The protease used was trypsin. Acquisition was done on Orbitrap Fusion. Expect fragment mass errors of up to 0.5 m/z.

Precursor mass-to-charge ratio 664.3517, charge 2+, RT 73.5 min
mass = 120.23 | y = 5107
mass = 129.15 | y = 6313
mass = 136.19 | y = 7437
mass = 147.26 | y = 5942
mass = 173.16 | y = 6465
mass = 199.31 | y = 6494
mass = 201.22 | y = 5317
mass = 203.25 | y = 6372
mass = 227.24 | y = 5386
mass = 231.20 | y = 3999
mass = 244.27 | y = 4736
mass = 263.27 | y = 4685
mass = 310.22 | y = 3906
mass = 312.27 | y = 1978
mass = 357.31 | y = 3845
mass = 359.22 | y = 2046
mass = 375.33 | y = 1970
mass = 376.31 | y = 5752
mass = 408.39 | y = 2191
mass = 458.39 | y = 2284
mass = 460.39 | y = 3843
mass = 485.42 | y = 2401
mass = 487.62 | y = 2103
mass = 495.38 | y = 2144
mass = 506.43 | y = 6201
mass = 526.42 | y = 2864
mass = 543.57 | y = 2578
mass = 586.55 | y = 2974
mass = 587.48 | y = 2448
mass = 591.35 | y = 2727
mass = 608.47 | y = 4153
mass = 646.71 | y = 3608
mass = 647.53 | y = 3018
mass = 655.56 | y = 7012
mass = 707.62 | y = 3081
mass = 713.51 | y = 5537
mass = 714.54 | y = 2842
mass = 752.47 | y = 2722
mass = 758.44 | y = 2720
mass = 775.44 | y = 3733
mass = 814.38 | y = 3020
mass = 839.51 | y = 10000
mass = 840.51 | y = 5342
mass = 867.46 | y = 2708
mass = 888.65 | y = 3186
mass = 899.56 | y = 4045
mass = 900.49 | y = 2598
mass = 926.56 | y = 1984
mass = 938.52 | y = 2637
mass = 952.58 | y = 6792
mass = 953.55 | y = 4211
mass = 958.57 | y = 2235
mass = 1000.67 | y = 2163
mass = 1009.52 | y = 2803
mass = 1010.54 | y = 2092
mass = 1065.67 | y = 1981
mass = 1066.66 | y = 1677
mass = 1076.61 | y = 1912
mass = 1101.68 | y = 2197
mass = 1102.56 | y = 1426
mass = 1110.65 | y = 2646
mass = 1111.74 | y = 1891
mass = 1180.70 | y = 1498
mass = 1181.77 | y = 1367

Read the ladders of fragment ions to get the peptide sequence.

Since the precursor at m/z 664.3517 has charge 2+, its neutral mass is 1326.689 Da.

With water plus a proton (19.018) as the starting point, the y ladder from the C-terminus reads:
y1 147.26: +128.24 = K/Q
y2 310.22: +162.96 = Y
y4 506.43: +196.21 = a gap that may be P + V (this step gives no order)
y6 752.47: +246.04 = a gap that may be D + M, or F + V, or M(+15.99) + V (this step gives no order)
y7 839.51: +87.04 = S
y8 952.58: +113.07 = L/I
y9 1065.67: +113.09 = L/I
y10 1180.70: +115.03 = D
Taking the last y ion from MH+ leaves 147.00 = F

b series, read from the N-terminus, beginning at a proton (1.007):
b2 263.27: +262.26 = a gap that may be D + F, or D + M(+15.99), or M + M, or V + Y (this step gives no order)
b3 376.31: +113.04 = L/I

These singly charged ions give only part of the sequence: FDLLS<246.04><196.21>Y(K/Q). Any L could be I.

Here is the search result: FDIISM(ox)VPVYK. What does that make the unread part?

246.04 Da is M(ox)V, whose residues add up to 246.104.
196.21 Da is PV, whose residues add up to 196.121.
Calculated mass 1326.689 Da; observed 1326.689 Da.

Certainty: confident
Ion assignments:
mz,ion
147.26,y1
310.22,y2
506.43,y4
752.47,y6
839.51,y7
952.58,y8
1065.67,y9
1180.70,y10
263.27,b2
376.31,b3
129.15,y1-H2O
359.22,b3-NH3
1000.67,b9-H2O
655.56,precursor-H2O++
136.19,immonium Y
840.51,y7 M+1
953.55,y8 M+1
1066.66,y9 M+1